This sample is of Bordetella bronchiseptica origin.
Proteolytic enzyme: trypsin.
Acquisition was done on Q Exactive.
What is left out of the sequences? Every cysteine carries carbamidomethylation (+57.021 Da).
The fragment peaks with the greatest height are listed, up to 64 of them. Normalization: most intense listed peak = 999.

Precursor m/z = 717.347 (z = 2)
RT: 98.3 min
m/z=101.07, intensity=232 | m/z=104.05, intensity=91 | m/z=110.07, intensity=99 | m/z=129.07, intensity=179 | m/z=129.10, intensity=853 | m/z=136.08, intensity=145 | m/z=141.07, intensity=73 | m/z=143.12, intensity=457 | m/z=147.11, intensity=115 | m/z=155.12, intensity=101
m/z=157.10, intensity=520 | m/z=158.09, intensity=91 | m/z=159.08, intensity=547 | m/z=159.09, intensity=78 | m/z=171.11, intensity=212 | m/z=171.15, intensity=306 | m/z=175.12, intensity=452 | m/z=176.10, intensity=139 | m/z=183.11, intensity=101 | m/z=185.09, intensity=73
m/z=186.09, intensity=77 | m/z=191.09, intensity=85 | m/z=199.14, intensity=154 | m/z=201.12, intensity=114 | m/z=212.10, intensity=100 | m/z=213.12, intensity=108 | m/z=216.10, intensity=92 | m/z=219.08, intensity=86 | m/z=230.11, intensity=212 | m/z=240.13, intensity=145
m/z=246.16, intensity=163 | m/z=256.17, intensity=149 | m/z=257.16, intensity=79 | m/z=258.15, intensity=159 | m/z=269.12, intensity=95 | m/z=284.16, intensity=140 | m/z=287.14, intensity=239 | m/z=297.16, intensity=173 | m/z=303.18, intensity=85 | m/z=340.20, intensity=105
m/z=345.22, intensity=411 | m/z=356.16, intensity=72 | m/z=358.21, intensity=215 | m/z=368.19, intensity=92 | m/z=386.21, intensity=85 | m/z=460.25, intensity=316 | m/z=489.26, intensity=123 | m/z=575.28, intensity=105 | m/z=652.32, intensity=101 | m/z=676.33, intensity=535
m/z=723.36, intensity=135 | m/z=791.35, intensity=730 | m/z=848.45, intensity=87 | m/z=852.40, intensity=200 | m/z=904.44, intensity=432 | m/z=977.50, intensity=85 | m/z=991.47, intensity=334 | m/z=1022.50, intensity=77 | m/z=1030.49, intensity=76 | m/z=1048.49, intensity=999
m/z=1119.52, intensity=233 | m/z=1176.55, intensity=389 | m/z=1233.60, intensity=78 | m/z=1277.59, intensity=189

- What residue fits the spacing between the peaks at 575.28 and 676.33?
  The gap comes to 101.05. The residue that fits is threonine (T), residue mass 101.05.

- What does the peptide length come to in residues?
  The peptide has 15 residues.

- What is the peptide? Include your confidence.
  GVTGAGSLDTDDVAR (confidence 0.99)

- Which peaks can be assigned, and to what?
  y10 1048.49
a2 129.10
y7 791.35
internal TG 159.08
y6 676.33
b2 157.10
internal VA-28 143.12
y1 175.12
y8 904.44
y3 345.22
y12 1176.55
y9 991.47
y4 460.25
internal TGAG 287.14
y11 1119.52
internal GA-28 101.07
a5 358.21
internal TGA 230.11
internal VA 171.11
y13 1277.59
internal GA 129.07
b4-18 297.16
y2 246.16
b3 258.15
b3-18 240.13
internal VT 201.12
y5 575.28
internal VT-18 183.11
internal TGA-18 212.10
b5-18 368.19
internal AGS 216.10
y1-17 158.09
b5 386.21
internal GAG 186.09
internal TG-18 141.07

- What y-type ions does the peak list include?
  y1, y2, y3, y4, y5, y6, y7, y8, y9, y10, y11, y12 and y13.

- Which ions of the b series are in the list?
  b2, b3 and b5.

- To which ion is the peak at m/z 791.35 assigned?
  m/z: 791.35 | Ion: y7 | Description: the last 7 residues (DTDDVAR), charge 1+

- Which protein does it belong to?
  Tryptophan synthase alpha chain (trpA, Q7WD05), residues 185 to 199.